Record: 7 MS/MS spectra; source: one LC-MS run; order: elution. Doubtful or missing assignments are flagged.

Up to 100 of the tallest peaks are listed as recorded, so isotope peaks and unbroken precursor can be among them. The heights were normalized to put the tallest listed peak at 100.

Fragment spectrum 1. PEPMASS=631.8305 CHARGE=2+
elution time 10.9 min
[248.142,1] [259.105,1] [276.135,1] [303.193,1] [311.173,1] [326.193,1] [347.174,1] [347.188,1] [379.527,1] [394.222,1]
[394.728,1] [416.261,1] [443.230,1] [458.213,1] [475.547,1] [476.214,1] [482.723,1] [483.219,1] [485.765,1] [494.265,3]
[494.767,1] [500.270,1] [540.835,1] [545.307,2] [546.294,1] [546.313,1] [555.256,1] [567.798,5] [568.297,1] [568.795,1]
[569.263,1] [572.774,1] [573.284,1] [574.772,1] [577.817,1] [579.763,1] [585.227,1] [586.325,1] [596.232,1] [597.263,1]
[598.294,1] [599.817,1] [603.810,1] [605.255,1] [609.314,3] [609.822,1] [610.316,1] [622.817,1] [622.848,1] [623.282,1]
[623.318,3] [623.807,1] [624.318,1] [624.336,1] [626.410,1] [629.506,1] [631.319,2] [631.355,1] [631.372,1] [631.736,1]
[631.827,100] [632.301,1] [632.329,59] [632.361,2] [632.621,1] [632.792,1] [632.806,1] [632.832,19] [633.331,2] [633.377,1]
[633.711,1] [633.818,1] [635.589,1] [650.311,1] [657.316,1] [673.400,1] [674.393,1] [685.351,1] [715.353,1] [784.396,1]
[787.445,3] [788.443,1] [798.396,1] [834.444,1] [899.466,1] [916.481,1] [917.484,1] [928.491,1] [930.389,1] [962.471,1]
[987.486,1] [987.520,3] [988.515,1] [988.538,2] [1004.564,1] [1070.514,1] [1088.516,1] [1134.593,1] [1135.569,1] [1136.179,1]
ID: (cam)-AFAENKEIQR
Posterior probability: 0.85
Competing matches: none
Modified residues: carbamidomethylation on the N-terminus
Chemical formula: C54H87N17O18
Precursor error: +3.9 ppm
Explained intensity: 75%
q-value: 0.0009
Species: Bos taurus
Observed mass: 1261.646 Da
Fragment annotation: 248.142 a2; 276.135 b2; 347.174 b3; 394.222 y6++; 416.261 y3; 476.214 b4; 494.265 y8++; 494.767 y8++ isotope; 545.307 y4; 546.313 y4 isotope; 567.798 y9++; 568.297 y9++ isotope; 568.795 y9++ 2nd isotope; 622.817 prec-H2O++; 623.318 prec-NH3++; 631.827 prec++; 632.329 prec++ isotope; 673.400 y5; 787.445 y6; 788.443 y6 isotope; 899.466 y7-NH3; 916.481 y7; 917.484 y7 isotope; 987.520 y8; 988.515 y8 isotope; 1070.514 b9-H2O; 1134.593 y9

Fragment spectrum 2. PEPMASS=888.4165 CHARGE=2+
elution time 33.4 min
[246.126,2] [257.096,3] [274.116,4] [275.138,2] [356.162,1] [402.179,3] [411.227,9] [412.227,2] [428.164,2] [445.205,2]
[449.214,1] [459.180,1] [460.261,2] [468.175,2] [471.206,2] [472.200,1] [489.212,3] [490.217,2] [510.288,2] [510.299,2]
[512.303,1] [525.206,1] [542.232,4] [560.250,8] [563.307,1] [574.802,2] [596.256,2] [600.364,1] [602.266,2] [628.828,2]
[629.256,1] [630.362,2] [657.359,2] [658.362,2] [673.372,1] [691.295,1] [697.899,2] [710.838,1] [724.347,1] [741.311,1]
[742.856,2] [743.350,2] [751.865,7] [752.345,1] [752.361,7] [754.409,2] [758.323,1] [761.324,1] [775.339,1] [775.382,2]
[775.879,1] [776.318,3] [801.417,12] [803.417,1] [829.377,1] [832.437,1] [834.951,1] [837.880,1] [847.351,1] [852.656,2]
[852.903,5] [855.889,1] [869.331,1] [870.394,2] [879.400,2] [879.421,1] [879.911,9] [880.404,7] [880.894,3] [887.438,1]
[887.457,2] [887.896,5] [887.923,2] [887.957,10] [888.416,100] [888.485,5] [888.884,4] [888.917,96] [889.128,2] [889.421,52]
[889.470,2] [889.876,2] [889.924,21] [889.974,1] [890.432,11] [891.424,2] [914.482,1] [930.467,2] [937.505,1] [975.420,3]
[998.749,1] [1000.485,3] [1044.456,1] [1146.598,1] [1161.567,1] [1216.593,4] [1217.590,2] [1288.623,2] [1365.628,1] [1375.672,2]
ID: AW(ox)QSASEAQGSFVYTK
Posterior probability: 0.90
Competing matches: none
Modified residues: oxidation on W2
Chemical formula: C79H114N20O27
Precursor error: +1.2 ppm
Explained intensity: 72%
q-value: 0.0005
Species: Bos taurus
Observed mass: 1774.818 Da
Fragment annotation: 246.126 a2; 274.116 b2; 402.179 b3; 411.227 y3; 412.227 y3 isotope; 471.206 b4-H2O; 489.212 b4; 510.288 y4; 542.232 b5-H2O; 560.250 b5; 657.359 y5; 742.856 y14-H2O++; 743.350 y14-NH3++; 751.865 y14++; 752.361 y14++ isotope; 758.323 b7-H2O; 776.318 b7; 801.417 y7; 847.351 b8; 852.903 y15++; 879.400 prec-H2O++; 879.911 prec-NH3++; 888.416 prec++; 888.917 prec++ isotope; 889.421 prec++ 2nd isotope; 889.924 prec++ 3rd isotope; 975.420 b9; 1216.593 y11; 1217.590 y11 isotope; 1365.628 b13

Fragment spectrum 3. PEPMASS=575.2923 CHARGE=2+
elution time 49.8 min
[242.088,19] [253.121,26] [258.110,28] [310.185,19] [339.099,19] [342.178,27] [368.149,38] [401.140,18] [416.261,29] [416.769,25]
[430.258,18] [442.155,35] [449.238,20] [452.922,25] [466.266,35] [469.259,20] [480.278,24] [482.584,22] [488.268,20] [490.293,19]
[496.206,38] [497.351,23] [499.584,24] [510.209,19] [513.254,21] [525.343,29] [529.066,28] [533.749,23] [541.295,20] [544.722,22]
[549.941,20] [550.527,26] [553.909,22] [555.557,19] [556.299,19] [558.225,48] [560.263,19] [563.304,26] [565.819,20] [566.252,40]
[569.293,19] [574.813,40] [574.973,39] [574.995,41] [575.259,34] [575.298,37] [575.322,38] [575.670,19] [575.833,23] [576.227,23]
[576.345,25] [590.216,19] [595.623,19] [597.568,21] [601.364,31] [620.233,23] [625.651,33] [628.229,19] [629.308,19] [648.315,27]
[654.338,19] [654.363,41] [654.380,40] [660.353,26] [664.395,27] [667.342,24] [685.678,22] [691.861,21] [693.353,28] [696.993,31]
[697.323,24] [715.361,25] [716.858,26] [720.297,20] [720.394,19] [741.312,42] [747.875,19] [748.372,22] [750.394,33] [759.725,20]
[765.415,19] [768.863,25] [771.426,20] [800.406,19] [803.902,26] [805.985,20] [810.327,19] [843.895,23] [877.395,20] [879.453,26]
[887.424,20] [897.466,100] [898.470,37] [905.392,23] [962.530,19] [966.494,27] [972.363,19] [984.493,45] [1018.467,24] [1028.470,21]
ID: IILGQEQDSF
Posterior probability: 0.99
Competing matches: none
Modified residues: none
Chemical formula: C51H80N12O18
Precursor error: -1.1 ppm
Explained intensity: 20%
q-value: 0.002
Species: Bos taurus
Observed mass: 1148.570 Da
Termini: one end was not made by the enzyme
Fragment annotation: 253.121 y2; 368.149 y3; 496.206 y4; 525.343 b5; 575.298 prec++; 654.380 b6; 765.415 b7-NH3; 810.327 y7; 879.453 b8-H2O; 897.466 b8; 898.470 b8 isotope; 905.392 y8-H2O; 966.494 b9-H2O; 984.493 b9; 1018.467 y9-H2O

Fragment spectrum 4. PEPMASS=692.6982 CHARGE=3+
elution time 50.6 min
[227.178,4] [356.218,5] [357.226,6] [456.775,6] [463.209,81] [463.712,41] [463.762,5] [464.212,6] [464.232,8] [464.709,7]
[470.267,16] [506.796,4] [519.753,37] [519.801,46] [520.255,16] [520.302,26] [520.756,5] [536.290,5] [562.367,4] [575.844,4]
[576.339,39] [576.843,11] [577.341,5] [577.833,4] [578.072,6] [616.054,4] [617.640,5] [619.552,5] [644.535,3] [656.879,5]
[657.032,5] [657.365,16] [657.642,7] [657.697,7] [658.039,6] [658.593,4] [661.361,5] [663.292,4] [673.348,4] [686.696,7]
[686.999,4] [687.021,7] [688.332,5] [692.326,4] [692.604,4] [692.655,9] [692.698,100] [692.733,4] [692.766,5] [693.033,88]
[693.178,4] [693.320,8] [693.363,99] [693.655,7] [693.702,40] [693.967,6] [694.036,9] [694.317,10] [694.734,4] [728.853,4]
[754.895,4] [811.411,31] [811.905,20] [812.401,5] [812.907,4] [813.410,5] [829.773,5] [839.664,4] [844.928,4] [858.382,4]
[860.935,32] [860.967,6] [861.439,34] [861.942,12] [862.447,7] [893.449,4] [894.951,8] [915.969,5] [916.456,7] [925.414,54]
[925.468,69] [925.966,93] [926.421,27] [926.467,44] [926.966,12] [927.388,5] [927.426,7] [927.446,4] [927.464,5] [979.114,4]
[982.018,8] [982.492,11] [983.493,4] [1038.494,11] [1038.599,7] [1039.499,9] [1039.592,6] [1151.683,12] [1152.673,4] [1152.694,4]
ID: LLEVDNRVVLPM(diox)EM(ox)TIR
Posterior probability: 0.90
Competing matches: none
Modified residues: dioxidation on M12 and oxidation on M14
Chemical formula: C88H154N24O29S2
Precursor error: -1.3 ppm
Explained intensity: 80%
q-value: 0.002
Observed mass: 2075.073 Da
Fragment annotation: 227.178 b2; 356.218 b3; 463.209 y7++; 463.712 y7++ isotope; 464.212 y7++ 2nd isotope; 470.267 b8++; 519.753 y8++; 519.801 b9++; 520.255 y8++ isotope; 520.302 b9++ isotope; 520.756 y8++ 2nd isotope; 536.290 y4; 576.339 b10++; 576.843 b10++ isotope; 577.341 b10++ 2nd isotope; 686.696 prec-H2O+++; 687.021 prec-NH3+++; 692.698 prec+++; 693.033 prec+++ isotope; 693.363 prec+++ 2nd isotope; 693.702 prec+++ 3rd isotope; 811.411 y13++; 811.905 y13++ isotope; 812.401 y13++ 2nd isotope; 812.907 y13++ 3rd isotope; 860.935 y14++; 861.439 y14++ isotope; 861.942 y14++ 2nd isotope; 862.447 y14++ 3rd isotope; 894.951 b15++; 916.456 y15-H2O++; 925.414 y7; 925.468 y15++; 925.966 y15++ isotope; 926.421 y7 isotope; 926.467 y15++ 2nd isotope; 926.966 y15++ 3rd isotope; 982.018 y16++; 1038.494 y8; 1038.599 b9; 1039.499 y8 isotope; 1151.683 b10; 1152.694 b10 isotope

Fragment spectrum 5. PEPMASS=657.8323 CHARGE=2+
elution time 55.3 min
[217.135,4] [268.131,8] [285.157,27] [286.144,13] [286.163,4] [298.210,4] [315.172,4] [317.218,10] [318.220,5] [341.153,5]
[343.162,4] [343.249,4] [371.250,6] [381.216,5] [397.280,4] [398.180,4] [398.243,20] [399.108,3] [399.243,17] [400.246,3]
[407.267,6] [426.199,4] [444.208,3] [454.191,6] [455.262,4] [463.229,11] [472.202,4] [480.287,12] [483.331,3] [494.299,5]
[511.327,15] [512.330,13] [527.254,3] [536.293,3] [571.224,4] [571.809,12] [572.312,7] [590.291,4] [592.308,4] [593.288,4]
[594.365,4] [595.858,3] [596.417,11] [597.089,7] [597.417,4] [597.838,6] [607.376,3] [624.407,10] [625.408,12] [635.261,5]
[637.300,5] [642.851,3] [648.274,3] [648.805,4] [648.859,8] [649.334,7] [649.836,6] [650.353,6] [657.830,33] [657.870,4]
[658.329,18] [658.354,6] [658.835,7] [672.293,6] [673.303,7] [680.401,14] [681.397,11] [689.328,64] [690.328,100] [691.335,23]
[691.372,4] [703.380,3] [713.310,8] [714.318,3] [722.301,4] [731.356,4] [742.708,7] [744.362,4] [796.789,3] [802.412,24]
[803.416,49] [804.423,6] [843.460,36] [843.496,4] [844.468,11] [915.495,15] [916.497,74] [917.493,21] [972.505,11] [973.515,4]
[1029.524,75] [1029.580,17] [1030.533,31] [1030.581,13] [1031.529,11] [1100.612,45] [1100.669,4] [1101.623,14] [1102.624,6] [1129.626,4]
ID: N(deam)GIGEYSLYIGK
Posterior probability: 0.98
Competing matches: none
Modified residues: deamidation on N1
Chemical formula: C60H91N13O20
Precursor error: -0.2 ppm
Explained intensity: 29%
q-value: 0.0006
Species: Bos taurus
Observed mass: 1313.650 Da
Fragment annotation: 268.131 b3-H2O; 286.144 b3; 317.218 y3; 343.162 b4; 444.208 a5; 454.191 b5-H2O; 472.202 b5; 480.287 y4; 527.254 internal YSLY; 571.809 y10++; 572.312 y10++ isotope; 635.261 b6; 657.830 prec++; 658.329 prec++ isotope; 658.835 prec++ 2nd isotope; 680.401 y6; 722.301 b7; 843.460 y7; 844.468 y7 isotope; 972.505 y8; 973.515 y8 isotope; 1029.524 y9; 1030.533 y9 isotope; 1031.529 y9 2nd isotope

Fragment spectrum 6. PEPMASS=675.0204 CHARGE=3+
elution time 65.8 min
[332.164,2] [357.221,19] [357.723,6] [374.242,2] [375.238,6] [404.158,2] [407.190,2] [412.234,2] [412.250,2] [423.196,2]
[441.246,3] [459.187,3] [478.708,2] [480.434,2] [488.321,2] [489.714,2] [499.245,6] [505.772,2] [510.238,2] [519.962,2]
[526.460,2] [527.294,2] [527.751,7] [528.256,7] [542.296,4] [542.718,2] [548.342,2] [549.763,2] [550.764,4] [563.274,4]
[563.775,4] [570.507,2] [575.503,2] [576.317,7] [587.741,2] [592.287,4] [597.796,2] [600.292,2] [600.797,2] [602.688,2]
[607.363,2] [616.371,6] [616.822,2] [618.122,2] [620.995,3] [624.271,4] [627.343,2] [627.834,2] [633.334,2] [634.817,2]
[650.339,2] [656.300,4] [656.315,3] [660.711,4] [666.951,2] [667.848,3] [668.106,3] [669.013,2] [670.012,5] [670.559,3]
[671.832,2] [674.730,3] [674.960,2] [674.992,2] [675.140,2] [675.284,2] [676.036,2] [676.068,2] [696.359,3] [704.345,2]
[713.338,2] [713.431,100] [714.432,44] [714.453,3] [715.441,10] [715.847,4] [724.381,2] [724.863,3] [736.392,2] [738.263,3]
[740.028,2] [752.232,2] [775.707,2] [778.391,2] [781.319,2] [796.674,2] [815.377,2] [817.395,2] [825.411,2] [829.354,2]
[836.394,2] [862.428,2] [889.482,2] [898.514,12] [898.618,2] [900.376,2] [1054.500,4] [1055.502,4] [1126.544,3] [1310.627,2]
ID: LLFW(ox)GGSYGGAGQPQLISR
Posterior probability: 0.90
Competing matches: none
Modified residues: oxidation on W4
Chemical formula: C93H139N25O26
Precursor error: +3.5 ppm
Explained intensity: 56%
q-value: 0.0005
Species: Bos taurus
Observed mass: 2022.039 Da
Fragment annotation: 357.221 y6++; 357.723 y6++ isotope; 374.242 b3; 375.238 y3; 404.158 internal W(ox)GGS; 412.250 y7-H2O++; 441.246 y8-NH3++; 488.321 y4; 542.296 y11++; 576.317 b4; 616.371 y5; 633.334 b5; 669.013 prec-H2O+++; 713.431 y6; 714.432 y6 isotope; 715.441 y6 2nd isotope; 715.847 y15-NH3++; 724.381 y15++; 825.411 y16++; 898.514 y8; 1054.500 b10; 1055.502 b10 isotope; 1310.627 b13

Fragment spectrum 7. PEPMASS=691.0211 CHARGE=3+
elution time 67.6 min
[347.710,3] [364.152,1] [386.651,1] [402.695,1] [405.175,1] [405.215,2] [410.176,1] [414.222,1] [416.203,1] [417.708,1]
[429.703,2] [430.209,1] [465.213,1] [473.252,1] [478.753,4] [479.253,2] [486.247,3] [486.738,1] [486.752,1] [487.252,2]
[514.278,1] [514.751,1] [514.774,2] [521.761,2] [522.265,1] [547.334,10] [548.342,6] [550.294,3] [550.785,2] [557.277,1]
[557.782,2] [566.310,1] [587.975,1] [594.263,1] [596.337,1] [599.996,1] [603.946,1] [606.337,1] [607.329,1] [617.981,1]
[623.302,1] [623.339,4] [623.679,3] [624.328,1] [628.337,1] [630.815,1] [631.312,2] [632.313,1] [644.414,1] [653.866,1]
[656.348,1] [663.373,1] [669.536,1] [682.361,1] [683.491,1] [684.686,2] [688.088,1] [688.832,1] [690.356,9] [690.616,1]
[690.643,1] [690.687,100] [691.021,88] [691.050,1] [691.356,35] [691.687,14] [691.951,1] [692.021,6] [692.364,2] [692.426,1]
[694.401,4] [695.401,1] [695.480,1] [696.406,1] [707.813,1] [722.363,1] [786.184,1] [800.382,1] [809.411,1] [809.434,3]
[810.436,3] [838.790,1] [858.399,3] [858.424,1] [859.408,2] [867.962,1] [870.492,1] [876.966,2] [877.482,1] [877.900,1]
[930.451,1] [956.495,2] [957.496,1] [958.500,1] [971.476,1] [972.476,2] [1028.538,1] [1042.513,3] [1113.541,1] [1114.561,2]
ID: no confident match
Observed mass: 2070.041 Da

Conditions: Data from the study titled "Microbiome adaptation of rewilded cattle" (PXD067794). In terms of species, the sample is from Bos taurus. The study examines the gut microbiome of a herd of rewilded cattle foraging on forest plants, grasses and seaweeds, using metagenomics, metaproteomics and plant DNA sequencing. Faecal samples from one collection period were analysed by metaproteomics to see which forages are digested and how microbial functions look. Recorded for this sample: material: feces; setting: rewilded free-ranging herd, forest and coastal foraging; extract: microbial cell protein, in-gel tryptic digest. The proteins underwent trypsin digestion. The data come from timsTOF Pro.